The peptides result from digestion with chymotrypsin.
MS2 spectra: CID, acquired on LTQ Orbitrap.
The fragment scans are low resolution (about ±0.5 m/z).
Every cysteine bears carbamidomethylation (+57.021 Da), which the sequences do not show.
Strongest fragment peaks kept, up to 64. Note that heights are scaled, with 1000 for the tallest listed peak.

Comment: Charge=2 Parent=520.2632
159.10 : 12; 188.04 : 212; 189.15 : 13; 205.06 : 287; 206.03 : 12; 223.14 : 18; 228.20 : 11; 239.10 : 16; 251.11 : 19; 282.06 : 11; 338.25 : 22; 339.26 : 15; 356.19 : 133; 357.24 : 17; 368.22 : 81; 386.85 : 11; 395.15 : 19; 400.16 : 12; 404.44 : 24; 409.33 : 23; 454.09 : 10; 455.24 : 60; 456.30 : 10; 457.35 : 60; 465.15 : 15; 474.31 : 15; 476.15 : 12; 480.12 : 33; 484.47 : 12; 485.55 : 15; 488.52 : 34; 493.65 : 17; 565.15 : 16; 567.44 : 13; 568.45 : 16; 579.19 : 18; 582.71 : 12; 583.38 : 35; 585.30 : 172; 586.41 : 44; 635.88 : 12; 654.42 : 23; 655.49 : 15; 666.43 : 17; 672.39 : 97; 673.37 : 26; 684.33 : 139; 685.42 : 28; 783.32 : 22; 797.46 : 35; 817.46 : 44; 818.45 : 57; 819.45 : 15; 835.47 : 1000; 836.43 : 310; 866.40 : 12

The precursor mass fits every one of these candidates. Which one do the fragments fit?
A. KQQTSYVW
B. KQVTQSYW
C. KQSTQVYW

B
Matched b and y ions by option: 5 for A, 11 for B and 6 for C.

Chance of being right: 0.99
Fragment ions:
835.47 → b7
836.43 → b7 13C
205.06 → y1
188.04 → y1-17
585.30 → b5
684.33 → y5
356.19 → b3
672.39 → b6
368.22 → y2
457.35 → b4
455.24 → y3
818.45 → b7-17
586.41 → b5 13C
817.46 → b7-18
583.38 → y4
685.42 → y5 13C
673.37 → b6 13C
654.42 → b6-18
338.25 → b3-18
783.32 → y6
357.24 → b3 13C
819.45 → b7-17 13C
456.30 → y3 13C